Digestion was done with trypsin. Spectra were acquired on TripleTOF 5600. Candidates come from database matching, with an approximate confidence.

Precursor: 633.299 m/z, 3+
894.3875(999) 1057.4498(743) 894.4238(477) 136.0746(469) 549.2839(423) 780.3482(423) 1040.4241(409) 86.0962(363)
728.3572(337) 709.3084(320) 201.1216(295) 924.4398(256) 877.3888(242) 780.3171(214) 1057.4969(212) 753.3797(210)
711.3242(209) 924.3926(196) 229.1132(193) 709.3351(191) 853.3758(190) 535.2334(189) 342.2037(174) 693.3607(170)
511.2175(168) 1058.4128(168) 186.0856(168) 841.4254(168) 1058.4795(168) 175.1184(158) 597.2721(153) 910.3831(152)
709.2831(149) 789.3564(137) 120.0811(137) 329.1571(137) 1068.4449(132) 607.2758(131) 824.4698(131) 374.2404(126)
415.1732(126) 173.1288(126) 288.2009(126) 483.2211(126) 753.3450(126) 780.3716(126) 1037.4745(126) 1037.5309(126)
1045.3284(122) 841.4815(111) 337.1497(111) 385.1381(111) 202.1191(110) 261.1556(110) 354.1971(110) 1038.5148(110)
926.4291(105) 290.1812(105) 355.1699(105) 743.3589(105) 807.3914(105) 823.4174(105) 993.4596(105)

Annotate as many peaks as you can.
y1 +R at 175.1184, y2 +L at 288.2009, y4 +C[+57.0215]T at 549.2839, y5 +C[+57.0215] at 709.3084, y6 +A at 780.3482, y7 +N at 894.3875, y8 +Y at 1057.4498, b2 +LS at 201.1216, b7 at 728.3572, b8 +I at 841.4254, y8-NH3 at 1040.4241, b7-NH3 at 711.3242, b8-H2O at 823.4174, a2 at 173.1288, int GQ at 186.0856, immonium L/I at 86.0962, immonium Y at 136.0746

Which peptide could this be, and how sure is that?
LSLDGQNIYNAC[+57.0215]C[+57.0215]TLR
Reliability: 99%
Other candidates: -

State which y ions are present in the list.
y1, y2, y4, y5, y6, y7 and y8.

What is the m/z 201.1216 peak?
m/z 201.1216 is due to b2, that is, the first 2 residues (LS), charge 1+.

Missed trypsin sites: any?
None.